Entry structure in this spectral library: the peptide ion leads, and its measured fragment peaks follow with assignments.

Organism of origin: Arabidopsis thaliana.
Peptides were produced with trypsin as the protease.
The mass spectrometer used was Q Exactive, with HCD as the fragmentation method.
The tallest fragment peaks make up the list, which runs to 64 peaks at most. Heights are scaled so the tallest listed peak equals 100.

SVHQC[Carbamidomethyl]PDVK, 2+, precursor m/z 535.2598
110.071	20	H immonium
117.102	2	?
129.066	2	?
129.103	24	y1-H2O+
130.087	12	y1-NH3+
133.044	4	C(cam) immonium
133.060	2	?
136.075	6	?
147.113	29	y1+
158.092	5	?
159.091	7	?
159.113	11	a2+
169.134	2	?
173.091	2	?
173.128	3	?
173.416	2	?
173.435	15	?
175.119	32	?
179.049	8	?
187.107	7	b2+
199.180	4	?
201.124	2	?
204.134	7	?
213.088	4	?
228.172	2	y2-H2O+
230.114	2	?
235.145	5	?
243.079	2	?
244.166	6	?
246.182	21	y2+
255.146	30	?
257.160	2	?
260.107	8	?
266.125	6	?
272.172	16	?
276.102	100	?
289.096	2	?
299.064	2	?
306.157	5	b3-H2O+
307.143	9	?
308.146	12	?
309.140	8	?
324.167	7	b3+
333.195	8	?
388.211	2	?
420.228	3	?
426.157	2	HQC[Carbamidomethyl] internal
436.134	2	?
442.208	11	y7++
452.226	5	b4+
458.262	5	y4+
505.256	3	?
517.263	7	?
518.276	6	?
538.331	2	?
612.258	4	b5+
618.295	5	y5+
638.233	10	?
671.351	10	?
729.331	4	y6-NH3+
746.357	6	y6+
824.339	6	b7+
828.384	8	?
883.417	6	y7+
Chance of being right: 99%

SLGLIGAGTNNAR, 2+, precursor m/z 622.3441
110.072	9	?
120.081	14	?
129.103	9	?
136.076	14	?
143.118	9	LG-CO internal
147.113	7	?
157.134	11	?
161.074	5	?
169.133	5	?
171.113	7	LG internal
173.129	29	a2+
173.436	9	?
175.120	13	y1+
183.113	2	b2-H2O+
185.129	5	?
185.165	7	?
187.144	5	?
189.069	6	?
197.128	7	?
199.181	7	?
201.124	20	b2+
213.160	4	?
214.155	5	?
215.140	8	?
221.130	3	?
225.124	5	?
228.134	7	?
234.124	8	?
242.151	9	IGA internal
258.145	46	b3+
262.119	7	?
288.138	15	?
326.207	3	?
338.183	6	?
339.168	18	?
343.236	17	a4+
353.220	6	b4-H2O+
356.194	8	?
363.170	2	?
371.231	15	b4+
472.250	8	?
485.252	5	?
503.266	4	?
509.247	4	?
520.268	5	?
520.770	13	?
573.298	3	?
583.268	5	?
587.283	2	?
604.313	11	?
632.312	23	y6+
654.305	8	?
703.351	14	y7+
737.348	3	?
742.365	4	y8-H2O+
752.376	5	?
760.372	100	y8+
760.531	3	?
873.454	42	y9+
880.434	3	?
931.414	7	?
943.482	6	?
1030.506	3	?
1043.578	10	?
Chance of being right: 99%